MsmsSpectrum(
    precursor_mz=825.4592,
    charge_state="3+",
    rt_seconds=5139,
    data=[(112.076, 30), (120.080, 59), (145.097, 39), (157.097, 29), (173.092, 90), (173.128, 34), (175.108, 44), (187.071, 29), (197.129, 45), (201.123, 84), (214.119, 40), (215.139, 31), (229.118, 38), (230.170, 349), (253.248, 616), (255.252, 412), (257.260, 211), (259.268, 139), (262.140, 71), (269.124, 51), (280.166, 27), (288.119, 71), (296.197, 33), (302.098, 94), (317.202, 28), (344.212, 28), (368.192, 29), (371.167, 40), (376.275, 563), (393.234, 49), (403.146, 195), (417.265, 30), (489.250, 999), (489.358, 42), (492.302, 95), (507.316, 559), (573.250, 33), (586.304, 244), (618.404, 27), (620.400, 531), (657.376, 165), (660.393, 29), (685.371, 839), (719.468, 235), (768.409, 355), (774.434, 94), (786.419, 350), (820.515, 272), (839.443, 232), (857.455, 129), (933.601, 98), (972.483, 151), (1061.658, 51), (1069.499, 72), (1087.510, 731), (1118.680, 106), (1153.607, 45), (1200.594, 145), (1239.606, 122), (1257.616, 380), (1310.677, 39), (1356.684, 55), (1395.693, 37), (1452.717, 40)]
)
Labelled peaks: 145.10: internal-TA-CO, 157.10: internal-GV, 173.09: internal-TA, 173.13: internal-VT-CO, 187.07: internal-AD, 197.13: internal-PV, 201.12: internal-VT, 214.12: internal-GVG, 215.14: internal-LT, 229.12: internal-DL, 230.17: intact tag, 288.12: internal-TAD, 302.10: internal-ADD, 317.20: b1, 376.28: y1, 403.15: internal-TADD, 489.25: b3, 507.32: y2, 586.30: b4, 620.40: y3, 657.38: a5, 685.37: b5, 719.47: y4, 768.41: b6-H2O, 786.42: b6, 820.52: y5, 839.44: b7-H2O, 857.46: b7, 933.60: y6, 972.48: b8, 1061.66: y8, 1069.50: b9-H2O, 1087.51: b9, 1118.68: y9, 1200.59: b10, 1239.61: b11-H2O, 1257.62: b11, 1356.68: b12, 1395.69: b13-H2O, 1452.72: b14-H2O
Ranking: {"(+229.16)-SGDPVTADDLGVGGALTVLMK(+229.16)": "very high"}
Calculated monoisotopic mass: 2473.3504 Da
Mass error: +2.2 ppm
Intensity explained: 79%
Cleavages seen: 18 of 20
Protein match: formate--tetrahydrofolate ligase (KIW84_066450, A0A9D4WI23)
Location: 356-376
Species: Pisum sativum
Neutral mass: 2473.356 Da

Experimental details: Sample species: Lathyrus oleraceus subsp. oleraceus. Recorded for this sample: material: seed protein isolate. Proteins were subjected to digestion with trypsin. MS/MS acquired on Q Exactive.